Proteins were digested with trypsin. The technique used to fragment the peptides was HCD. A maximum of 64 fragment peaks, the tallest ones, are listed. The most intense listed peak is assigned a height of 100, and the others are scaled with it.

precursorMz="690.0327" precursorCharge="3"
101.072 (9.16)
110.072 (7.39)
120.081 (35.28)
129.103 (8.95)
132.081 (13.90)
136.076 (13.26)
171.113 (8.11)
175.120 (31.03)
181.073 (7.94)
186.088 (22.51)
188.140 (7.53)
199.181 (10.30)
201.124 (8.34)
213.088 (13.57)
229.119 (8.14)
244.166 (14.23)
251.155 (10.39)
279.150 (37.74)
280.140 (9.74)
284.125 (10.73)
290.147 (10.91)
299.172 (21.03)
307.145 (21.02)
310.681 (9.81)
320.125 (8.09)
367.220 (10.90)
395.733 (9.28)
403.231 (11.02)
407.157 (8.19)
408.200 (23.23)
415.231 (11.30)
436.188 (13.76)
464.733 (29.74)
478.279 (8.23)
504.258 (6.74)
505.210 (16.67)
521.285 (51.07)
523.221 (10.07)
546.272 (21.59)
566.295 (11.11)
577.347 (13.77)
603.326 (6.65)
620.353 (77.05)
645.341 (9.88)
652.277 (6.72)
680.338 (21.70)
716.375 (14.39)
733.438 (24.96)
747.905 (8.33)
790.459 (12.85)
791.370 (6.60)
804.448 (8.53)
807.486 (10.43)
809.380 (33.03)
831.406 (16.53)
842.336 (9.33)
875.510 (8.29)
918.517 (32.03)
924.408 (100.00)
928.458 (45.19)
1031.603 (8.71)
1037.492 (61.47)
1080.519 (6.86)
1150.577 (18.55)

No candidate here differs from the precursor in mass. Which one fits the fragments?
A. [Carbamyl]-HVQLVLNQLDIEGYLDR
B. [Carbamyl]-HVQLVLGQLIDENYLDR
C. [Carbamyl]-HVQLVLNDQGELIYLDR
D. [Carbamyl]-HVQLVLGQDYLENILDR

B, [Carbamyl]-HVQLVLGQLIDENYLDR. Match counts for b and y ions: 12 for A, 21 for B, 12 for C and 15 for D.

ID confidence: 0.99
Peak assignments:
imm(Q): 101.072
imm(H): 110.072
imm(Y): 136.076
LG internal: 171.113
y1: 175.120
b1: 181.073
GQ internal: 186.088
ID-CO internal: 201.124
ID internal: 229.119
b2: 280.140
y2: 290.147
LGQ internal: 299.172
b5 2+: 310.681
b6 2+: 367.220
b7 2+: 395.733
y3: 403.231
ENY internal: 407.157
b3: 408.200
b4-NH3: 504.258
b4: 521.285
y4: 566.295
b5-NH3: 603.326
b5: 620.353
y5: 680.338
b6: 733.438
b7: 790.459
y6-H2O: 791.370
y6: 809.380
b8: 918.517
y7: 924.408
b9: 1031.603
y8: 1037.492
y9: 1150.577